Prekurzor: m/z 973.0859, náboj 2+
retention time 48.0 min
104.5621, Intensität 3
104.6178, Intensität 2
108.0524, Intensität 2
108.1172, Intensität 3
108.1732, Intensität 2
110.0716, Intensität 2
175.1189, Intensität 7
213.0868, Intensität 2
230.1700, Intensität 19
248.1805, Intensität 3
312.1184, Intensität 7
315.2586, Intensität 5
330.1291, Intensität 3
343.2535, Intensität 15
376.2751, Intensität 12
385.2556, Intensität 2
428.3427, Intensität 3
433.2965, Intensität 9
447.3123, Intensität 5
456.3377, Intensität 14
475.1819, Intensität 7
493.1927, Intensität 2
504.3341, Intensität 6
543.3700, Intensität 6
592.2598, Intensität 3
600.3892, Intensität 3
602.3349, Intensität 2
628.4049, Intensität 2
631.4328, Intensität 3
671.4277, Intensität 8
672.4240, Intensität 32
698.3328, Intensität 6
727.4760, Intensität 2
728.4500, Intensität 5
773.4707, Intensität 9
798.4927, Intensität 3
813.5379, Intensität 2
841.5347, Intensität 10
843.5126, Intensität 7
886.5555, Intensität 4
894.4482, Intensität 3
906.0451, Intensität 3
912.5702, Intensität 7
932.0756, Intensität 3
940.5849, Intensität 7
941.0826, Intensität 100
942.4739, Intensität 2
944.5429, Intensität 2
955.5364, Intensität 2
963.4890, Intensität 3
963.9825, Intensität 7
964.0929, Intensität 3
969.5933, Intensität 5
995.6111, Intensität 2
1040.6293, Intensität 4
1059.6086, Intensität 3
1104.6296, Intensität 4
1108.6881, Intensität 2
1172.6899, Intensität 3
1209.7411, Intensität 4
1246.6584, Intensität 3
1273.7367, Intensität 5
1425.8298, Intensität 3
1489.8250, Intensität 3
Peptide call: [TMT6plex]-LISGAGLAM[Oxidation]LTPAAGK[TMT6plex]
How sure: tentative, 50%
Alternative assignments: [TMT6plex]-LLSGAGLAM[Oxidation]LTPAAGK[TMT6plex], tentative, 50%
The sequence fits with Ile and with Leu.
Precursor neutral mass: 1944.157 Da
Peak identities for the leading candidate: 376.2751 is y1 | 433.2965 is y2 | 504.3341 is y3 | 672.4240 is y5 | 773.4707 is y6 | 886.5555 is y7 | 1104.6296 is y9 | 1489.8250 is y14 | 343.2535 is b1 | 456.3377 is b2 | 543.3700 is b3 | 600.3892 is b4 | 671.4277 is b5 | 728.4500 is b6 | 841.5347 is b7 | 912.5702 is b8 | 1059.6086 is b9 | 1172.6899 is b10 | 1273.7367 is b11 | 969.5933 is y8-CH4SO | 1040.6293 is y9-CH4SO | 1425.8298 is y14-CH4SO | 995.6111 is b9-CH4SO | 1108.6881 is b10-CH4SO | 1209.7411 is b11-CH4SO | 315.2586 is a1 | 428.3427 is a2 | 813.5379 is a7 | 941.0826 is p-CH4SO^2+ | 230.1700 is whole tag

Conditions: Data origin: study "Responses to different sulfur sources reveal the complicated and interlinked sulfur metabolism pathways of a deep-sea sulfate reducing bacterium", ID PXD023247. Species sampled: Oceanidesulfovibrio marinus. Recorded for this sample: run type: fraction series; strain: CS1; material: cells. The protease used was trypsin. The fragmentation method was HCD, and the measurements were made on Q Exactive Plus.